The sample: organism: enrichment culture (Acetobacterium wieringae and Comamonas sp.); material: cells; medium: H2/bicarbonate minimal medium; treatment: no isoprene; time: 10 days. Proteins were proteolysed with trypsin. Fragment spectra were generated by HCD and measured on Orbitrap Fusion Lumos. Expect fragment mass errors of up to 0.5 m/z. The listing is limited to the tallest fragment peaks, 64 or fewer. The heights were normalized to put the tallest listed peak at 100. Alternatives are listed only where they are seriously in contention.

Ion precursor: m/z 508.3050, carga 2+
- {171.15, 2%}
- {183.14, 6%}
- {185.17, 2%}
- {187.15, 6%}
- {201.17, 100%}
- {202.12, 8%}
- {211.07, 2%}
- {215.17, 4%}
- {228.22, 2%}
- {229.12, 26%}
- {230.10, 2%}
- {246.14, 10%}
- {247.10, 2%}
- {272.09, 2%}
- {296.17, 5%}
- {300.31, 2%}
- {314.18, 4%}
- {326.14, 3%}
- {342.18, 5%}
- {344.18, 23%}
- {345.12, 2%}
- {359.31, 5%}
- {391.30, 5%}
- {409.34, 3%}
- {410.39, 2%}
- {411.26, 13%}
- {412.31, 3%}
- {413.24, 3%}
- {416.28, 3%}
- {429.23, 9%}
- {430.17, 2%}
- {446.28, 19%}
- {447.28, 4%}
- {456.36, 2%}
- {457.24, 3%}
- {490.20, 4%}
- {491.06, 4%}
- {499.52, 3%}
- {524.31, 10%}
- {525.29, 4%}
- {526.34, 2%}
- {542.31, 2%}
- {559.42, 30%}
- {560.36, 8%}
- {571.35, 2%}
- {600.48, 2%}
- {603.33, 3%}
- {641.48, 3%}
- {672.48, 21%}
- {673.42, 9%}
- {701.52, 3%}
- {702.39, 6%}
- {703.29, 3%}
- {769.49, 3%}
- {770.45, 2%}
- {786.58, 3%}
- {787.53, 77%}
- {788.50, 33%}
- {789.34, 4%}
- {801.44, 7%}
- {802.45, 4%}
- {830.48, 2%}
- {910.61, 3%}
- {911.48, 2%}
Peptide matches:
1) DLDIISIVK 0.99
Mass error: -0.7 ppm
Intensity explained: 70%
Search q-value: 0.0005
Measured neutral mass: 1014.595 Da
Stretches of unproven order: D1-L2, V8-K9
Assignments:
201.17,a(2)
787.53,y(7)
788.50,y(7) iso1
559.42,y(5)
229.12,b(2)
344.18,b(3)
672.48,y(6)
446.28,y(4)
246.14,y(2)
673.42,y(6) iso1
429.23,a(4) or y(4)-NH3
560.36,y(5) iso1
359.31,y(3)
447.28,y(4) iso1
326.14,b(3)-H2O
457.24,b(4)
769.49,y(7)-H2O
228.22,y(2)-H2O